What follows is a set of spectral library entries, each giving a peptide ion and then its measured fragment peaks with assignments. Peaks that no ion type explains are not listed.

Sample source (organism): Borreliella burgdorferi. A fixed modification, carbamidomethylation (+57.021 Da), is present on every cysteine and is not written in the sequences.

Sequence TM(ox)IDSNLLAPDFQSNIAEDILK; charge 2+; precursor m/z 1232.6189
(249.091,18) b2
(315.167,4) int. SNL
(317.110,3) int. DSN
(362.175,5) b3
(376.154,3) int. M(ox)ID
(430.193,5) int. IDSN
(477.203,9) b4
(488.215,6) int. PDFQ
(488.309,3) y4
(617.353,4) y5
(660.267,8) b6-H2O
(661.255,4) b6-NH3
(678.277,6) b6
(688.389,9) y6
(689.291,4) int. PDFQSN
(727.365,6) b7-CH4SO
(763.365,4) a7
(773.351,8) b7-H2O
(774.344,5) b7-H2O 13C
(791.361,17) b7
(801.473,5) y7
(840.447,4) b8-CH4SO
(876.448,3) a8
(886.437,3) b8-H2O
(887.423,6) b8-NH3
(904.442,3) b8
(911.484,3) b9-CH4SO
(915.515,5) y8
(958.461,5) b9-NH3
(975.485,5) b9
(1002.550,10) y9
(1130.607,4) y10
(1224.098,3) precursor-NH3²⁺
(1277.674,11) y11
(1392.701,6) y12
(1393.685,4) y12 13C
(1471.745,5) y13-H2O
(1472.734,6) y13-NH3
(1489.754,100) y13
(1542.775,3) y14-H2O
(1560.791,46) y14
(1673.874,21) y15
(1786.959,5) y16
P(correct): 99%

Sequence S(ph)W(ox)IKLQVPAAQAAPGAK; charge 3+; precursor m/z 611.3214
(129.102,2) y1-H2O
(141.102,1) int. PA-CO
(147.113,1) y1
(169.097,3) int. PA
(197.129,1) int. VP
(200.140,2) y2-H2O
(214.155,3) int. LQ-CO
(228.134,1) int. QV
(240.135,2) int. PAA
(242.150,76) int. LQ
(271.141,1) int. AAQ
(341.219,10) int. LQV
(368.194,4) int. PAAQ
(372.225,20) y4
(439.231,3) int. PAAQA
(441.247,22) y10²⁺
(443.262,6) y5
(490.781,6) y11²⁺
(510.268,13) int. PAAQAA
(514.299,5) y6
(642.358,4) y7
(713.395,9) y8
(730.407,2) b14-H3PO4²⁺
(784.433,7) y9
(881.485,100) y10
(980.553,21) y11
P(correct): 99%

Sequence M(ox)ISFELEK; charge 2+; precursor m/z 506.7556
(84.045,14) imm E-H2O
(84.081,22) imm K-NH3
(86.097,78) imm L/I
(102.055,14) imm E
(120.081,21) imm F
(129.103,38) y1-H2O
(130.087,21) y1-NH3
(147.113,33) y1
(197.129,6) b2-CH4SO
(207.113,9) int. SF-CO
(233.132,100) a2
(235.108,15) int. SF
(243.135,6) int. EL
(258.145,20) y2-H2O
(261.127,13) b2
(276.156,20) y2
(277.119,5) int. FE
(284.161,5) b3-CH4SO
(364.151,25) int. SFE
(389.241,26) y3
(474.757,26) precursor-CH4SO²⁺
(477.235,8) int. ISFE
(500.273,8) y4-H2O
(518.284,14) y4
(560.272,6) b5-CH4SO
(665.352,19) y5
(673.357,7) b6-CH4SO
(752.384,97) y6
(865.469,14) y7
P(correct): 99%